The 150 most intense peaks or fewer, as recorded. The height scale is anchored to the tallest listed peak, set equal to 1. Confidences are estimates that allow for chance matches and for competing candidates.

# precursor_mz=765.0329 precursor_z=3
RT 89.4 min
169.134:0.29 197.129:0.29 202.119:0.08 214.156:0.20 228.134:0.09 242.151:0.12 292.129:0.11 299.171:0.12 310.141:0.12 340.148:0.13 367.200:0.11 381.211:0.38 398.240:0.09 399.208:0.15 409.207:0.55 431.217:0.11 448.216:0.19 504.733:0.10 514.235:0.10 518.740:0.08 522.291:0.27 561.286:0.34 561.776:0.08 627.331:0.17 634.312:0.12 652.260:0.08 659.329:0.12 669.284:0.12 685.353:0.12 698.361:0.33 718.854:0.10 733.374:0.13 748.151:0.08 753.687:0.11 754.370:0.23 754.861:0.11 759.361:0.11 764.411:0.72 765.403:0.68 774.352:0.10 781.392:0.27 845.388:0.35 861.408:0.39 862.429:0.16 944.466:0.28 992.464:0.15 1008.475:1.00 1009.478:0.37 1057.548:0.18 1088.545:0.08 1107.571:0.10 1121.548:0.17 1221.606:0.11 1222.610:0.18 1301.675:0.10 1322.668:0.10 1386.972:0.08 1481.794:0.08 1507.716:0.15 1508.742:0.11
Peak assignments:
  1008.475 y8
  861.408 y7
  1009.478 y8 isotope
  561.286 FYHI internal
  698.361 y6
  754.370 y13^2+
  214.156 a2
  448.216 y4
  1507.716 y13
  340.148 b3-NH3
  242.151 b2
  669.284 b6-H2O
  1221.606 y10
  431.217 y7^2+
  759.361 precursor-NH3^3+
  1107.571 y9
  718.854 y12^2+
  1322.668 y11
Possible peptides:
1. QLDENSVANTNVFYHIEGSR	99%
PTMs: none
Calculated monoisotopic mass: 2292.0771 Da
Intensity explained: 35%
Backbone bonds with an ion: 10 of 19
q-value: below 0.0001
From protein: Phosphatidylinositol 3,4,5-trisphosphate-dependent Rac exchanger 1 protein (Prex1, Q69ZK0)
Measured neutral mass: 2292.077 Da
Order not shown by the fragments: Q1-L2, D3-V7, H15-I16, E17-R20

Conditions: The sample is from Mus musculus. Protease for the digest: trypsin. Mass spectrometer: Orbitrap Exploris 480. Fragmentation method: HCD.